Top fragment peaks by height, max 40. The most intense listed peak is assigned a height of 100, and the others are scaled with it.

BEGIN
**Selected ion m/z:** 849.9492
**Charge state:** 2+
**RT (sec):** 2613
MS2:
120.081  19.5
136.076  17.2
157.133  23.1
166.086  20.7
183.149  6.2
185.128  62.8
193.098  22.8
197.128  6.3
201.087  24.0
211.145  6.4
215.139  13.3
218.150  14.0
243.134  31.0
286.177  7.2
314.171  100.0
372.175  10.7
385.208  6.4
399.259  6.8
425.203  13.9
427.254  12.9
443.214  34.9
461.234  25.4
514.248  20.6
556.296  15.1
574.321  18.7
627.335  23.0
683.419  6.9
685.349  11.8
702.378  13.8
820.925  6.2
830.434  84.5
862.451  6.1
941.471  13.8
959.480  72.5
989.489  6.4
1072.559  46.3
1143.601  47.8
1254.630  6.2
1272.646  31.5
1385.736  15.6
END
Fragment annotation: 314.171 (b3), 830.434 (y8), 959.480 (y9), 185.128 (b2), 1143.601 (y11), 1072.559 (y10), 443.214 (AELE internal), 1272.646 (y12), 243.134 (EL internal), 461.234 (y4), 201.087 (AE internal), 157.133 (a2), 627.335 (b6), 574.321 (y5), 1385.736 (y13), 556.296 (b5), 218.150 (y2), 941.471 (y9-H2O), 702.378 (y6), 215.139 (EL-CO internal), 427.254 (b4), 685.349 (y6-NH3), 372.175 (ELE internal), 286.177 (a3), 399.259 (a4), 1254.630 (y12-H2O)
Best match: IAELEALEGAQINEAK
Certainty: 99%
Also possible: none
PTMs: none | Calculated mass: 1697.8836 Da | Precursor error: +0.2 ppm | Share of listed intensity explained: 82% | Organism: Caulobacter vibrioides | Observed mass: 1697.884 Da | Residues the ladder does not order: I1-A2, G9-A10, N13-E14, A15-K16

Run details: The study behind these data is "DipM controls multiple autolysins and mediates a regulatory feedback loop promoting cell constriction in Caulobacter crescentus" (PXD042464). The biological source of the sample is Caulobacter vibrioides. The sample: strain: NA1000 derivative; material: cells; extract: anti-FLAG co-immunoprecipitation after formaldehyde crosslinking. The proteins underwent trypsin digestion. Instrument: Q Exactive Plus, HCD.